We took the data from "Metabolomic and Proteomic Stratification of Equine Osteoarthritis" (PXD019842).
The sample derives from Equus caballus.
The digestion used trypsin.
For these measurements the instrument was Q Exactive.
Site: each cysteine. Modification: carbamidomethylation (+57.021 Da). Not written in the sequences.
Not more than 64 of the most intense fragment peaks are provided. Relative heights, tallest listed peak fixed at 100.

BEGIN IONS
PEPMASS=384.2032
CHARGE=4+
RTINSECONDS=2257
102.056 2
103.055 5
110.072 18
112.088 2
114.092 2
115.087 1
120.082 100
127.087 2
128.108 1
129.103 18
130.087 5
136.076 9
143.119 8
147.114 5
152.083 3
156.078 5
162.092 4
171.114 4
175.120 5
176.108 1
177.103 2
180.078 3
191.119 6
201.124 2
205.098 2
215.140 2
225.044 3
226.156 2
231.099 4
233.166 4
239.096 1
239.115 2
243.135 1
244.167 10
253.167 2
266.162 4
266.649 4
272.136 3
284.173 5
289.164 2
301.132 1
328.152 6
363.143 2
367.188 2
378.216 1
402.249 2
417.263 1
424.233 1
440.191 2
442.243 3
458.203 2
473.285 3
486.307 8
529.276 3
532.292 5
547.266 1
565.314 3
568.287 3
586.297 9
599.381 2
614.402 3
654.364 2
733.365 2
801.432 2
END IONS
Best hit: FLRDPTAFGSGTHK
How sure: very high, 99%
Modifications: none
Theoretical neutral mass: 1532.7736 Da
Error: +6.6 ppm
Matched intensity: 62%
Bond coverage: 8 of 13
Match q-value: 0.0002
Taxon: Equus caballus
Observed mass: 1532.784 Da
Interpreted peaks: 147.114 -> y1; 284.173 -> y2; 442.243 -> y4; 529.276 -> y5; 586.297 -> y6; 733.365 -> y7; 367.188 -> y7^2; 417.263 -> b3; 532.292 -> b4; 266.649 -> b4^2; 801.432 -> b7; 129.103 -> y1-H2O; 130.087 -> y1-NH3; 266.162 -> y2-H2O; 424.233 -> y4-H2O; 568.287 -> y6-H2O; 233.166 -> a2; 177.103 -> internal FG-CO; 205.098 -> internal FG; 239.115 -> internal TH; 272.136 -> internal RD; 110.072 -> immonium H; 112.088 -> immonium R-NH3; 120.082 -> immonium F